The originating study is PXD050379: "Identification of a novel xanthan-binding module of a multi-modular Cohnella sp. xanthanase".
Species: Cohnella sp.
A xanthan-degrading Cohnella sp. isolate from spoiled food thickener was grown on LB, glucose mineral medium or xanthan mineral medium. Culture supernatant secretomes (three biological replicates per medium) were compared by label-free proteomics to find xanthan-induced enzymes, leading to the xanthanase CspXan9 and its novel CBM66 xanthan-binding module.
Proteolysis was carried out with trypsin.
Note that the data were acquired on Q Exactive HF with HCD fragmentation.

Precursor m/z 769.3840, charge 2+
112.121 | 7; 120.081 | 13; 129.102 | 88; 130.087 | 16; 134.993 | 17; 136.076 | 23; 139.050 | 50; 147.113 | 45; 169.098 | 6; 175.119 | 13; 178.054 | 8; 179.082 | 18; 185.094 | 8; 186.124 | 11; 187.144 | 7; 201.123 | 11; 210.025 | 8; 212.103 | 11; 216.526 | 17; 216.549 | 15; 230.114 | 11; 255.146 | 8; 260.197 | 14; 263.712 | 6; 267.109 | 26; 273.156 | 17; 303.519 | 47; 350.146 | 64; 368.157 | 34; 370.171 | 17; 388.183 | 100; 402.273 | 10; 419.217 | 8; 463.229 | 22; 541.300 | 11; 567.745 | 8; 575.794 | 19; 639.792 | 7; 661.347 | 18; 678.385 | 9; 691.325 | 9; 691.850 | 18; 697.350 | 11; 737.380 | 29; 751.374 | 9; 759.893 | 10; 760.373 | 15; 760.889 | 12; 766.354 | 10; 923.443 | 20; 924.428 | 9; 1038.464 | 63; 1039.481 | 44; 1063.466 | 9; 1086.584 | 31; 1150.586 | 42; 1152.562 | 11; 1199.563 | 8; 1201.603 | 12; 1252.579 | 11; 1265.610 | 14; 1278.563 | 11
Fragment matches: 120.081: immonium F, 129.102: y1-H2O, 130.087: y1-NH3, 147.113: y1, 255.146: b3-H2O, 260.197: y2, 273.156: b3, 370.171: b4-H2O, 388.183: b4, 402.273: y4, 575.794: y10++, 639.792: b12++, 661.347: y6-NH3, 678.385: y6, 697.350: y12++, 737.380: precursor-CH4SO++, 760.373: precursor-H2O++, 1086.584: y10-CH4SO, 1150.586: y10, 1265.610: y11, 1278.563: b12
First choice: SGKDPM(ox)EVFEAAIK
Confidence in the match: confident, 99%
Alternatives: -
Chemical formula: C67H108N16O23S
Monoisotopic mass: 1536.7494 Da
Error: +2.6 ppm
Intensity explained: 42%
Bond coverage: 7 of 13
Neutral mass: 1536.753 Da